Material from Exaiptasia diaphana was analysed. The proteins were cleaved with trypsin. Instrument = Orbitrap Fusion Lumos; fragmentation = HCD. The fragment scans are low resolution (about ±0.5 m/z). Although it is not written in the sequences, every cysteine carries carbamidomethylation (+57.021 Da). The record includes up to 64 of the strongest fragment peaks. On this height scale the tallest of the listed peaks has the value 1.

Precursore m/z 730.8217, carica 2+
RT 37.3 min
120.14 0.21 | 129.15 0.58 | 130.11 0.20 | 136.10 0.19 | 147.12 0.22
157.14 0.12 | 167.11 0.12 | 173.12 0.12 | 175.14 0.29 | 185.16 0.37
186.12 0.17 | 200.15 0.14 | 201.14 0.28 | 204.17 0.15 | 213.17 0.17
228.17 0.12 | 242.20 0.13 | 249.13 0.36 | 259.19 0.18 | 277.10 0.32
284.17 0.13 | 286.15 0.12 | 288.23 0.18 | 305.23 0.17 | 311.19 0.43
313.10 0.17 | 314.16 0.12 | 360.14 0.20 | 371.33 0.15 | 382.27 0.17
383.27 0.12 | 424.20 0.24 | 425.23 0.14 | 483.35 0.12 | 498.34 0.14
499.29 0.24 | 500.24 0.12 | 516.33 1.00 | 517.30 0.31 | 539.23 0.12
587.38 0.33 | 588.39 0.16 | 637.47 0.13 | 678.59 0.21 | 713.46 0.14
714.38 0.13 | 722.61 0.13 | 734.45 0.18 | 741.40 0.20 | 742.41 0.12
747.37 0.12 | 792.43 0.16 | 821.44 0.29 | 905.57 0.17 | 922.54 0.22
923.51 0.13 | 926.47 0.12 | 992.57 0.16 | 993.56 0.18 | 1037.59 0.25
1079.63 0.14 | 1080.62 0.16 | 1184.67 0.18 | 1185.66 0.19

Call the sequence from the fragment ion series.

The precursor m/z of 730.8217 at charge 2+ translates to a neutral mass of 1459.629 Da.

Reading from the C-terminal end, the y series starts at water plus a proton (19.018):
y1 147.12: +128.10 = K/Q
y2 204.17: +57.05 = G
y3 305.23: +101.06 = T
y5 516.33: +211.10 = a gap, perhaps N + P
y6 587.38: +71.05 = A
y7 734.45: +147.07 = F
y8 821.44: +86.99 = S
y9 922.54: +101.10 = T
y10 1037.59: +115.05 = D
y11 1184.67: +147.08 = F
From the final y ion to the whole peptide (MH+): 275.97 = a gap, perhaps E + F, or E + M(+15.99), or L/I + Y

For the b series, read from the N-terminus and start from a proton (1.007):
b2 277.10: +276.09 = a gap, perhaps E + F, or E + M(+15.99), or L/I + Y
b3 424.20: +147.10 = F
b4 539.23: +115.03 = D

The steps fix [gap 276.09]FDTSFA[gap 211.10]TG(K/Q), where a mass stands for residues that they leave open.

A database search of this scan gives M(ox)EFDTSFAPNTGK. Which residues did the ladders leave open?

276.09 = M(ox)E (calculated 276.078)
211.10 = PN (calculated 211.096)
The whole peptide comes to 1459.629 Da, against 1459.629 measured.

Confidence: 0.99
Annotated peaks:
  147.12 y1
  204.17 y2
  305.23 y3
  516.33 y5
  587.38 y6
  734.45 y7
  821.44 y8
  922.54 y9
  1037.59 y10
  1184.67 y11
  277.10 b2
  424.20 b3
  539.23 b4
  129.15 y1-H2O
  288.23 y3-NH3
  498.34 y5-H2O
  499.29 y5-NH3
  259.19 b2-H2O
  249.13 a2
  517.30 y5 iso1
  588.39 y6 iso1
  923.51 y9 iso1